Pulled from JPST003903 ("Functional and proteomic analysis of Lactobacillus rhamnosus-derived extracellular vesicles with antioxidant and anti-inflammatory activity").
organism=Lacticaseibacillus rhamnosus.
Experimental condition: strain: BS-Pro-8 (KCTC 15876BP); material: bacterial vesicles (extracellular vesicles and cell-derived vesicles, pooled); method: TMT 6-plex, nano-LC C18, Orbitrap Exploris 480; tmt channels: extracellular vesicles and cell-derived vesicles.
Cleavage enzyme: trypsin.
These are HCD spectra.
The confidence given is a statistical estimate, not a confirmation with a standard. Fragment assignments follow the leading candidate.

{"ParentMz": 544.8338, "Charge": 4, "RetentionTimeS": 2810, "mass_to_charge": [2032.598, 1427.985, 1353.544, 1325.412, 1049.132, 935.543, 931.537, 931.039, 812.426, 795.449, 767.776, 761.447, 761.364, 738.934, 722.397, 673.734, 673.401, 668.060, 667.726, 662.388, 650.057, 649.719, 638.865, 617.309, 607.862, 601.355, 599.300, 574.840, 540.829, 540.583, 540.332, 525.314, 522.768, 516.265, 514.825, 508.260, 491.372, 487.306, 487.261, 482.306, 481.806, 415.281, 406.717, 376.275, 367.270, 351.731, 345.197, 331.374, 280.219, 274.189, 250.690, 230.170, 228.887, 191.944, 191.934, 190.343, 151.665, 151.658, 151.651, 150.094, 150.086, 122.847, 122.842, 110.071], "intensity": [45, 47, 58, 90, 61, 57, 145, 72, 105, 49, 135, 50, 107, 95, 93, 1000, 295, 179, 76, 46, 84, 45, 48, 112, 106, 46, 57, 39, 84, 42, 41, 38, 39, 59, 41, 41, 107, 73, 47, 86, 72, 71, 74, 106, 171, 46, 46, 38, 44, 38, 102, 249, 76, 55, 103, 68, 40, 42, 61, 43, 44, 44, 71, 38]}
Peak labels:
  230.17 tag ion
  367.27 y2++
  376.28 y1
  415.28 b3++
  481.81 y4++
  482.31 y4++ iso1
  514.83 b5++
  540.33 parent-H2O++++
  540.58 parent-H2O++++ iso1
  574.84 y6++
  607.86 b7++
  638.87 y7++
  722.40 b9++
  795.45 y10++
Shortlist: {"(+229.16)-K(+229.16)IEAQADNDK(+229.16)K(+229.16)": "99%"}
Modifications: a TMT 6/10/11-plex tag on the N-terminus, a TMT 6/10/11-plex tag on K1, a TMT 6/10/11-plex tag on K10 and a TMT 6/10/11-plex tag on K11
Elemental formula: C84[13C]16H170N20[15N]4O28
Calculated monoisotopic mass: 2175.3035 Da
Precursor error: +1.2 ppm
Source protein: Small ribosomal subunit protein uS19 (rpsS, J7M420)
Location: 18-28
Taxon: Lacticaseibacillus rhamnosus
Order not shown by the fragments: I2-E3, A6-D7, N8-D9